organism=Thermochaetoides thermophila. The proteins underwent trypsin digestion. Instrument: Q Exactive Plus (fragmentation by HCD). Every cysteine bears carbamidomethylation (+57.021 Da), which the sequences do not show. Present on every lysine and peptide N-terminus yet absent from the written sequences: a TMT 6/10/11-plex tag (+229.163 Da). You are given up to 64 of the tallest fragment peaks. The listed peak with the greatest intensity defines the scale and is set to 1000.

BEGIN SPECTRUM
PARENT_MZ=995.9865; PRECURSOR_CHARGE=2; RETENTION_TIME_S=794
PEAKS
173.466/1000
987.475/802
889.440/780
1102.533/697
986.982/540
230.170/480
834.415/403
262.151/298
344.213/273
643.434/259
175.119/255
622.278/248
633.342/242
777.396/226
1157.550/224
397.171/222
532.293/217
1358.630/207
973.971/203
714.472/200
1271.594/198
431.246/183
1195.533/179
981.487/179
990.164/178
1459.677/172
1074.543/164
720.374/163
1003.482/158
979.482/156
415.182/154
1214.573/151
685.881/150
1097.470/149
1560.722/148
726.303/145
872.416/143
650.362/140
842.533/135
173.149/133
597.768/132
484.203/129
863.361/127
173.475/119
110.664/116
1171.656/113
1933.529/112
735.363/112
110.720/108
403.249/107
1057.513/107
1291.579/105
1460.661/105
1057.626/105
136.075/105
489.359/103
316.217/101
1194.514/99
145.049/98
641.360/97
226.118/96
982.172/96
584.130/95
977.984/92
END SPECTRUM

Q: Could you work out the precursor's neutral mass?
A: By the relation M = (m/z − 1.00728) × 2, M is 1989.958 Da.

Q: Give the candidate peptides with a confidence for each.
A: NSTTSGGPGNPGISGSESR
Match probability: 0.99
Also possible: none in contention

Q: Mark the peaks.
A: 175.119: y1+; 230.170: intact tag; 262.151: y2+; 316.217: a1+; 344.213: b1+; 403.249: a2+; 431.246: b2+; 532.293: b3+; 622.278: y6+; 633.342: b4+; 720.374: b5+; 735.363: y7+; 777.396: b6+; 834.415: b7+; 872.416: y9-NH3+; 889.440: y9+; 986.982: precursor-H2O++; 987.475: precursor-NH3++; 1003.482: y10+; 1074.543: a10+; 1102.533: b10+; 1157.550: y12+; 1214.573: y13+; 1271.594: y14+; 1358.630: y15+; 1459.677: y16+; 1560.722: y17+

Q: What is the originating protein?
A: Putative inorganic anion exchanger protein (CTHT_0029100, G0S822, Chaetomium thermophilum), residues 7 to 25.

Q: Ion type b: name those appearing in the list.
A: b1, b2, b3, b4, b5, b6, b7 and b10.

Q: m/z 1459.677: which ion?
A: Ion: y16+. m/z: 1459.677. Corresponds to the last 16 residues (TSGGPGNPGISGSESR), charge 1+.

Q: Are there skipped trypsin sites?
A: No missed cleavages.